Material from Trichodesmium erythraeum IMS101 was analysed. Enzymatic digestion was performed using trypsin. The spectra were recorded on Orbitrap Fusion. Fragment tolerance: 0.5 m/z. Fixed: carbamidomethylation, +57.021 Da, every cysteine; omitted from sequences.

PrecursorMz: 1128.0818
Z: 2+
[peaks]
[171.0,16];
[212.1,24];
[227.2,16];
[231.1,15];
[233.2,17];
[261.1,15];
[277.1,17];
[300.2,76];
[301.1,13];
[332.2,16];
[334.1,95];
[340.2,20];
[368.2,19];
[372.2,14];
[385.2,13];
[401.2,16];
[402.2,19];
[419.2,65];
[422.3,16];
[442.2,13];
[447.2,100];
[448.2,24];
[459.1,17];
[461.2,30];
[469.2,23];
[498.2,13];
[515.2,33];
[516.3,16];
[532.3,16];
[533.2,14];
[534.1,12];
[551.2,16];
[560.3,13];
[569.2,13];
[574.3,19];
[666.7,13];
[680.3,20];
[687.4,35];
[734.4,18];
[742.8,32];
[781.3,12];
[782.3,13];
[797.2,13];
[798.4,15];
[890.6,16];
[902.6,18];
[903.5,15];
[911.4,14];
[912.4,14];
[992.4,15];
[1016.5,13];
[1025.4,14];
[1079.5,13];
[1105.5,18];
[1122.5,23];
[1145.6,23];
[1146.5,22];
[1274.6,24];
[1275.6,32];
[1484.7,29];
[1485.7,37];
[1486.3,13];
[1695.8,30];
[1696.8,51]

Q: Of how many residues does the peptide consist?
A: 20 residues.

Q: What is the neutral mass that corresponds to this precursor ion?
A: Taking the proton mass 1.00728 off the m/z and then multiplying by 2 gives 2254.149 Da.

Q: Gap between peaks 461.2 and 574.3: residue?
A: Spacing 113.1 -> leucine or isoleucine (L/I), residue mass 113.1.

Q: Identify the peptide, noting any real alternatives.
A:
1) IGEFIPNPLEENSQLIEGQK, near certain, 99%

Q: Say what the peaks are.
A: {"b2": 171.0, "b3": 300.2, "y3": 332.2, "a4": 419.2, "b4": 447.2, "b4 iso1": 448.2, "y4": 461.2, "a5": 532.3, "b5": 560.3, "y5": 574.3, "y6": 687.4, "y13++": 742.8, "y7-NH3": 798.4, "y8": 902.6, "y9": 1016.5, "y10": 1145.6, "y11": 1274.6, "y13": 1484.7, "y15": 1695.8}

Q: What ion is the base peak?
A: m/z 447.2 is labelled b4, which refers to the first 4 residues (IGEF), charge 1+.

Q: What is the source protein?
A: Protein-export membrane protein SecF (secF, Q10UU5), residues 306 to 325.